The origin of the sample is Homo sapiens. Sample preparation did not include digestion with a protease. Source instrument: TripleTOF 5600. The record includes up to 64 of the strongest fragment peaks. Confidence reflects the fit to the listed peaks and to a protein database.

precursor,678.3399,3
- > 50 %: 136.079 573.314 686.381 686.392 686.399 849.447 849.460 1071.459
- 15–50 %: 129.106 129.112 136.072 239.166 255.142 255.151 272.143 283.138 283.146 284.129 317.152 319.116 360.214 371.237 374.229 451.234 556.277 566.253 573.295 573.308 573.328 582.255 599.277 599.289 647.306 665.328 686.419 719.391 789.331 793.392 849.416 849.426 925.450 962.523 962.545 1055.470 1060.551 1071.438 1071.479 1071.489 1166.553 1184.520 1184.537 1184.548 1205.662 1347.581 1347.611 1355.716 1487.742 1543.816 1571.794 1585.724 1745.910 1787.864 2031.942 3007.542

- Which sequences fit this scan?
  GPGAPADVQYDLYLNVANR
Conf.: confident, 99%

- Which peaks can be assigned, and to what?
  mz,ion
129.112,immonium R
283.138,b4
451.234,b6
556.277,y5-NH3
566.253,b7
573.308,y5
647.306,b8-H2O
665.328,b8
686.392,y6
793.392,b9
849.460,y7
962.545,y8
1060.551,y9-NH3
1071.479,b11
1166.553,b12-H2O
1184.548,b12
1347.611,b13

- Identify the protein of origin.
  Interleukin-3 receptor subunit alpha (IL3RA, P26951), residues 127 to 145.

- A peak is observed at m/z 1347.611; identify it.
  The ion b13 accounts for m/z 1347.611: the first 13 residues (GPGAPADVQYDLY), charge 1+.

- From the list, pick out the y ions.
  y5, y6, y7 and y8.